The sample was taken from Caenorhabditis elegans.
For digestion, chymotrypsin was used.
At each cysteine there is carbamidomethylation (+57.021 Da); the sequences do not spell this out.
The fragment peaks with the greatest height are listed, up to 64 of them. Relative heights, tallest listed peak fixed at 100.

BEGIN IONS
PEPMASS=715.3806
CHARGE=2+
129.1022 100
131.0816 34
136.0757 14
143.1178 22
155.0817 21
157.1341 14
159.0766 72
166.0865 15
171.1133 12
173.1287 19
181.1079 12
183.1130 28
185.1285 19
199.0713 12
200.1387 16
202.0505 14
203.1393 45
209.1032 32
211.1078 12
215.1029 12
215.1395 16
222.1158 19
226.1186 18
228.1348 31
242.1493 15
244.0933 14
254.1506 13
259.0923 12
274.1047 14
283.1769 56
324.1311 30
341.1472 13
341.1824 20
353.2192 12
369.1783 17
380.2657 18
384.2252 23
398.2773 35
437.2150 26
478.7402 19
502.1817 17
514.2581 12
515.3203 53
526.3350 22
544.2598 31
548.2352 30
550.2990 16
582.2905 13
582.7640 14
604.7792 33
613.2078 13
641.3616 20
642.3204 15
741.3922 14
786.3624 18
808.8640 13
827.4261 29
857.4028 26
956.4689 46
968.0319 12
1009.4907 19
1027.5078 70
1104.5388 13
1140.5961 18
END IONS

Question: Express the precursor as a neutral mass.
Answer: The neutral mass is 1428.747 Da, from (m/z − 1.00728) × 2.

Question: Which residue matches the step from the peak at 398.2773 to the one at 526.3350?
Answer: They sit 128.0577 apart, and that matches glutamine (Q) (residue mass 128.0586).

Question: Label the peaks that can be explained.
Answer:
- y2 +AL, 203.14
- b2 +GL, 171.11
- b4 +KV, 398.28
- b5 +Q, 526.34
- b6 +D, 641.36
- b8 +GE, 827.43
- b9 +E, 956.47
- b9++, 478.74
- b10 +A, 1027.51
- b10++, 514.26
- b11 +I, 1140.60
- y2-H2O, 185.13
- b4-H2O, 380.27
- b7-NH3++, 341.18
- b10-H2O, 1009.49
- a2, 143.12

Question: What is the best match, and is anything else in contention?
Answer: GLKVQDGEEAISAL, high

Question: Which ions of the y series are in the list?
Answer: y2.

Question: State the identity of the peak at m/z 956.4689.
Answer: It is b9 at m/z 956.4689: the first 9 residues (GLKVQDGEE), charge 1+.